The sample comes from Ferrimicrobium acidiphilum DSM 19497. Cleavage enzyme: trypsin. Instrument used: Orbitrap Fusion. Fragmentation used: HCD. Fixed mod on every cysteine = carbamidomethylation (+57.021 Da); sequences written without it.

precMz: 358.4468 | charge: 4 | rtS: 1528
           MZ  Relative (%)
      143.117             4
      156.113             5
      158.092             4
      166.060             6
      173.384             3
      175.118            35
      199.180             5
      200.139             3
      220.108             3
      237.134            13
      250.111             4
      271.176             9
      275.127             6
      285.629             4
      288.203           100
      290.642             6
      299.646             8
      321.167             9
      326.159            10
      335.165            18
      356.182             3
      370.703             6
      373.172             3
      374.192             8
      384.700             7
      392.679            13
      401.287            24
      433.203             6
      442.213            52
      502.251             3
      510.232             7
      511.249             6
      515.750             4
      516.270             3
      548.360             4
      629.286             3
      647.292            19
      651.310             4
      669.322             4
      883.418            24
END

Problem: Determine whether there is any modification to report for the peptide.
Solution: No modification to report.

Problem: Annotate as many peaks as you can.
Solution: 175.118 = y1, 288.203 = y2, 401.287 = y3, 548.360 = y4, 237.134 = b2, 374.192 = b3, 511.249 = b4, 299.646 = b5²⁺, 669.322 = b6, 335.165 = b6²⁺, 384.700 = b7²⁺, 883.418 = b8, 442.213 = b8²⁺, 515.750 = b9²⁺, 158.092 = y1-NH3, 271.176 = y2-NH3, 356.182 = b3-H2O, 290.642 = b5-H2O²⁺, 651.310 = b6-H2O, 326.159 = b6-H2O²⁺, 433.203 = b8-H2O²⁺, 275.127 = internal-HH, 373.172 = internal-SAVD

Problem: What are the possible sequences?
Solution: VHHHSAVDFIIR
Conf.: high, 99%

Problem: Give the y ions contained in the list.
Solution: y1, y2, y3 and y4.